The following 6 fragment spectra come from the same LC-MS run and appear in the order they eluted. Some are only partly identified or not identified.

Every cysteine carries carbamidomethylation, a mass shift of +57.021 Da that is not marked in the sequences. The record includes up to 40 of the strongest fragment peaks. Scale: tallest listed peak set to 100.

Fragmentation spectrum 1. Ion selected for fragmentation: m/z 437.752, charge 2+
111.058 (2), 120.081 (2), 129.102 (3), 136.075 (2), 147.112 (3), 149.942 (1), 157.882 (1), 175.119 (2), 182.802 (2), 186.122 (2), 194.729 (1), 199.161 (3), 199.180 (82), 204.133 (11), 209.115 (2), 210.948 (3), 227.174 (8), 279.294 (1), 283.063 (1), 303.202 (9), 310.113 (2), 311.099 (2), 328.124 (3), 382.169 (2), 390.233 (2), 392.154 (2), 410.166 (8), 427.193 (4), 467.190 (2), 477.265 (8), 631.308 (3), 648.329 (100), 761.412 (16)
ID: LIGNSSVGK, 0.50 / IIGNSSVGK, 0.50
These differ only by I and L, which have the same mass.
Marked peaks under the best match:
111.058 2 n/a
120.081 2 n/a
129.102 3 y1-H2O
136.075 2 n/a
147.112 3 y1
149.942 1 n/a
157.882 1 n/a
175.119 2 n/a
182.802 2 n/a
186.122 2 y2-H2O
194.729 1 n/a
199.161 3 n/a
199.180 82 a2
204.133 11 y2
209.115 2 n/a
210.948 3 n/a
227.174 8 b2
279.294 1 n/a
283.063 1 n/a
303.202 9 y3
310.113 2 n/a
311.099 2 n/a
328.124 3 n/a
382.169 2 n/a
390.233 2 y4
392.154 2 n/a
410.166 8 n/a
427.193 4 n/a
467.190 2 n/a
477.265 8 y5
631.308 3 y7-NH3
648.329 100 y7
761.412 16 y8

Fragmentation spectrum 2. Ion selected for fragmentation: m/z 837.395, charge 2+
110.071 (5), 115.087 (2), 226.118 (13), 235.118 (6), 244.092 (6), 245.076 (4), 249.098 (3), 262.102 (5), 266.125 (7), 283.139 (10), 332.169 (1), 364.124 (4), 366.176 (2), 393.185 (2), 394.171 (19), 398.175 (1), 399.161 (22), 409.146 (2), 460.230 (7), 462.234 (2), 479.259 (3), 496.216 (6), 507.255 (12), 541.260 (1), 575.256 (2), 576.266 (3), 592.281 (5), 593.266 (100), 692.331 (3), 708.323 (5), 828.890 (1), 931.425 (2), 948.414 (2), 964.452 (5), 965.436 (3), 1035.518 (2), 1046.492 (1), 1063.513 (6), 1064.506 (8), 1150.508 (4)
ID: QGPQLSDQQVPPHQD, 0.99
Marked peaks:
110.071 5 imm. H
115.087 2 n/a
226.118 13 PQ internal
235.118 6 PH internal
244.092 6 y2-H2O
245.076 4 y2-NH3
249.098 3 n/a
262.102 5 y2
266.125 7 HQ internal
283.139 10 b3
332.169 1 PPH internal
364.124 4 n/a
366.176 2 n/a
393.185 2 b4-H2O
394.171 19 b4-NH3
398.175 1 n/a
399.161 22 y3
409.146 2 n/a
460.230 7 PPHQ internal
462.234 2 n/a
479.259 3 n/a
496.216 6 y4
507.255 12 b5-NH3
541.260 1 PQLSD internal
575.256 2 y5-H2O
576.266 3 n/a
592.281 5 n/a
593.266 100 y5
692.331 3 y6
708.323 5 b7-H2O
828.890 1 n/a
931.425 2 y8-NH3
948.414 2 n/a
964.452 5 b9-H2O
965.436 3 b9-NH3
1035.518 2 n/a
1046.492 1 n/a
1063.513 6 b10-H2O
1064.506 8 b10-NH3
1150.508 4 y10

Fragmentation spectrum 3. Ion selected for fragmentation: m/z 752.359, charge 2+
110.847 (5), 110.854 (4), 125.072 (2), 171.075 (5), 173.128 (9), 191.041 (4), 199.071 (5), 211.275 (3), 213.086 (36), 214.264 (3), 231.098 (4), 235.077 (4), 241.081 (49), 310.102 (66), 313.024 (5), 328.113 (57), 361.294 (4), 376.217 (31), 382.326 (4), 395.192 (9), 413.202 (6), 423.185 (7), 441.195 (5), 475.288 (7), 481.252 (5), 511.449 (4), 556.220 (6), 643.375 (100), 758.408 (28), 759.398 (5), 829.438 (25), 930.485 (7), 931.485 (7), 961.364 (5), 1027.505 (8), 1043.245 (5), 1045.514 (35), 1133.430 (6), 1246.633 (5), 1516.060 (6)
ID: [Acetyl]-SESLDTADPAVTGAK, 0.99
Marked peaks:
110.847 5 n/a
110.854 4 n/a
125.072 2 n/a
171.075 5 n/a
173.128 9 n/a
191.041 4 n/a
199.071 5 n/a
211.275 3 n/a
213.086 36 DP internal
214.264 3 n/a
231.098 4 a2
235.077 4 n/a
241.081 49 b2-H2O
310.102 66 n/a
313.024 5 n/a
328.113 57 b3-H2O
361.294 4 n/a
376.217 31 y4
382.326 4 n/a
395.192 9 n/a
413.202 6 n/a
423.185 7 n/a
441.195 5 b4-H2O
475.288 7 y5
481.252 5 n/a
511.449 4 n/a
556.220 6 b5-H2O
643.375 100 y7
758.408 28 y8
759.398 5 n/a
829.438 25 y9
930.485 7 y10
931.485 7 y10 iso1
961.364 5 n/a
1027.505 8 y11-H2O
1043.245 5 n/a
1045.514 35 y11
1133.430 6 n/a
1246.633 5 n/a
1516.060 6 n/a

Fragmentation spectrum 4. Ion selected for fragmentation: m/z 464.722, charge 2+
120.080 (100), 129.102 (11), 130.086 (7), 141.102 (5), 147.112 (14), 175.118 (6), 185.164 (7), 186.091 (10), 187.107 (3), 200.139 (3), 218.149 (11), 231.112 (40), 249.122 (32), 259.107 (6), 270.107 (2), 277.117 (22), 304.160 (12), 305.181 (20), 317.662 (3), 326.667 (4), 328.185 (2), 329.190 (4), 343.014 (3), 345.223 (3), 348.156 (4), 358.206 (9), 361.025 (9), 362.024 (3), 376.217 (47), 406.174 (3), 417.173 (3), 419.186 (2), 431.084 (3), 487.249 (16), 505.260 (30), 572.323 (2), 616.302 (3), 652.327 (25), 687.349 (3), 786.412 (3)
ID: EFFEASAK, 0.99
Marked peaks:
120.080 100 imm. F
129.102 11 y1-H2O
130.086 7 y1-NH3
141.102 5 n/a
147.112 14 y1
175.118 6 n/a
185.164 7 n/a
186.091 10 n/a
187.107 3 n/a
200.139 3 y2-H2O
218.149 11 y2
231.112 40 n/a
249.122 32 a2
259.107 6 b2-H2O
270.107 2 n/a
277.117 22 b2
304.160 12 n/a
305.181 20 y3
317.662 3 y6-H2O++
326.667 4 y6++
328.185 2 n/a
329.190 4 n/a
343.014 3 n/a
345.223 3 n/a
348.156 4 FEA internal
358.206 9 y4-H2O
361.025 9 n/a
362.024 3 n/a
376.217 47 y4
406.174 3 b3-H2O
417.173 3 n/a
419.186 2 n/a
431.084 3 n/a
487.249 16 y5-H2O
505.260 30 y5
572.323 2 n/a
616.302 3 n/a
652.327 25 y6
687.349 3 n/a
786.412 3 n/a

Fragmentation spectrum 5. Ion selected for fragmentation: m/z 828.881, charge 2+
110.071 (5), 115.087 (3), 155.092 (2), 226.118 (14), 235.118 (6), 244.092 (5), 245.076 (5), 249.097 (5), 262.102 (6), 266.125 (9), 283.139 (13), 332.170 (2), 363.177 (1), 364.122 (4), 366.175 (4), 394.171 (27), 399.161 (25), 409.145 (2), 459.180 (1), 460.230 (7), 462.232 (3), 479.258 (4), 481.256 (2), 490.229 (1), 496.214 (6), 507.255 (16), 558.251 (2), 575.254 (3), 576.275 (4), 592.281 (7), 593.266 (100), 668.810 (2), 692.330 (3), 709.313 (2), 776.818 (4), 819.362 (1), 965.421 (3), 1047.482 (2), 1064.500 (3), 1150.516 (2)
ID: [Gln->pyro-Glu]-QGPQLSDQQVPPHQD, 0.99
Marked peaks:
110.071 5 imm. H
115.087 3 n/a
155.092 2 n/a
226.118 14 PQ internal
235.118 6 PH internal
244.092 5 y2-H2O
245.076 5 y2-NH3
249.097 5 n/a
262.102 6 y2
266.125 9 HQ internal
283.139 13 GPQ internal
332.170 2 PPH internal
363.177 1 PHQ internal
364.122 4 n/a
366.175 4 a4
394.171 27 b4
399.161 25 y3
409.145 2 n/a
459.180 1 SDQQ internal
460.230 7 PPHQ internal
462.232 3 n/a
479.258 4 a5
481.256 2 n/a
490.229 1 b5-NH3
496.214 6 y4
507.255 16 b5
558.251 2 n/a
575.254 3 y5-H2O
576.275 4 b6-H2O
592.281 7 n/a
593.266 100 y5
668.810 2 n/a
692.330 3 y6
709.313 2 b7
776.818 4 n/a
819.362 1 b8-H2O
965.421 3 b9
1047.482 2 n/a
1064.500 3 b10
1150.516 2 y10

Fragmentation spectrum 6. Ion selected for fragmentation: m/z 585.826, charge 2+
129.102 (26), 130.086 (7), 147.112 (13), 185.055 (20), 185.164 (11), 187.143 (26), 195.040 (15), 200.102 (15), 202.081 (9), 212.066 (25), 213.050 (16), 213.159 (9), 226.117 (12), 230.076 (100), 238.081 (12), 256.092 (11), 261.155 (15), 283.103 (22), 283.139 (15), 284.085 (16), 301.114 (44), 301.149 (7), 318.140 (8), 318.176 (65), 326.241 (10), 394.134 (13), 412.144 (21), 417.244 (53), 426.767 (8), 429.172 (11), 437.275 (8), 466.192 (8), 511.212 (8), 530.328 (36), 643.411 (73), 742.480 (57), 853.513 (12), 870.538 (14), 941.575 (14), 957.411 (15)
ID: DNAQVLLVGNK, 0.50 / DNAQVILVGNK, 0.50
These differ only by I and L, which have the same mass.
Marked peaks under the best match:
129.102 26 y1-H2O
130.086 7 y1-NH3
147.112 13 y1
185.055 20 n/a
185.164 11 VL-CO internal
187.143 26 n/a
195.040 15 n/a
200.102 15 AQ internal
202.081 9 a2
212.066 25 b2-H2O
213.050 16 b2-NH3
213.159 9 VL internal
226.117 12 n/a
230.076 100 b2
238.081 12 n/a
256.092 11 n/a
261.155 15 y2
283.103 22 b3-H2O
283.139 15 n/a
284.085 16 b3-NH3
301.114 44 b3
301.149 7 y3-NH3
318.140 8 n/a
318.176 65 y3
326.241 10 VLL internal
394.134 13 n/a
412.144 21 b4-NH3
417.244 53 y4
426.767 8 n/a
429.172 11 b4
437.275 8 n/a
466.192 8 n/a
511.212 8 b5-NH3
530.328 36 y5
643.411 73 y6
742.480 57 y7
853.513 12 y8-NH3
870.538 14 y8
941.575 14 y9
957.411 15 n/a

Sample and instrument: Sample: Homo sapiens. These are HCD spectra.